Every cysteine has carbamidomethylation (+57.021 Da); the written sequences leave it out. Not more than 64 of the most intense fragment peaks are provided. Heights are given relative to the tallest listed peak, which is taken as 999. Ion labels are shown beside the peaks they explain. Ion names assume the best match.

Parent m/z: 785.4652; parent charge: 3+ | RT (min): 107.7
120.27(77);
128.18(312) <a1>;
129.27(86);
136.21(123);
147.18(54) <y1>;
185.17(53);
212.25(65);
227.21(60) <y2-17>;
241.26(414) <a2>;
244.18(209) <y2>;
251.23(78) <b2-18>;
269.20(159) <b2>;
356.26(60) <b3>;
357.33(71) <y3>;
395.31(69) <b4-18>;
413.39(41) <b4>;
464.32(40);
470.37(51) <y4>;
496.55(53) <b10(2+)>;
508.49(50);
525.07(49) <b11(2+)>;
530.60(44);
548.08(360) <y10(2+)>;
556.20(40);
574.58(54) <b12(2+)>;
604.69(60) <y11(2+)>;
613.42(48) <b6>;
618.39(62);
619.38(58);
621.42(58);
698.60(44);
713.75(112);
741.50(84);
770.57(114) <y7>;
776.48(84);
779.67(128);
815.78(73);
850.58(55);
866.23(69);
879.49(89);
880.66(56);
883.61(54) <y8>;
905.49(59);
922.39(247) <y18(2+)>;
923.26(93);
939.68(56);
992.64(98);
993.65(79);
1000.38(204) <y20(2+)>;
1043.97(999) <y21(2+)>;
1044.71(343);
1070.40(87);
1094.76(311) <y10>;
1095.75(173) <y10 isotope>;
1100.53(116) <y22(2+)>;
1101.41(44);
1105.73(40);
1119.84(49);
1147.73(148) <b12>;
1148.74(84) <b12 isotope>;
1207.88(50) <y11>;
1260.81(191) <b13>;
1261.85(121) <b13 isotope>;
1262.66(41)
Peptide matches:
  (+42.01)-LLSGVTIAHGGVLPNINSVLLPK, probability 0.70
Neutral mass: 2353.374 Da

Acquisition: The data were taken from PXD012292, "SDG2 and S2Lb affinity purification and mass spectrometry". Taxon: Arabidopsis thaliana. Experimental condition: material: seedlings; time: 10 days old. The peptides come from proteins digested with trypsin. Measurements were performed with Orbitrap Fusion as the instrument. Expect fragment mass errors of up to 0.5 m/z.